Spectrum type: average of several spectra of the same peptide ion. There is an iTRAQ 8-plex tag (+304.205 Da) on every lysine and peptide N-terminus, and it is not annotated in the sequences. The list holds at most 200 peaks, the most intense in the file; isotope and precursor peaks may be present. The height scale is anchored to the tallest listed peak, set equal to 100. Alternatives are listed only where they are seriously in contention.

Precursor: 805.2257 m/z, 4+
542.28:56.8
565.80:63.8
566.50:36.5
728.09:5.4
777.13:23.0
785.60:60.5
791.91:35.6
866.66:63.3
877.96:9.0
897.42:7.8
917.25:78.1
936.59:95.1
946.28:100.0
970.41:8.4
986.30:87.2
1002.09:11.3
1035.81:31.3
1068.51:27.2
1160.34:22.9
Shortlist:
1) ANSLPTELVVGTTFLDATTVKK	60%
Assignments:
| m/z | ion |
|---|---|
| 542.28 | y4 2+ |
| 917.25 | y11 2+ |
| 1068.51 | b18 2+ |
| 785.60 | b13-H2O 2+ |
| 866.66 | y10 2+ or y2-NH3 |

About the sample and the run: Source species: Arabidopsis thaliana. The technique used to fragment the peptides was CID. MS2 resolution: low (0.5 m/z tolerance).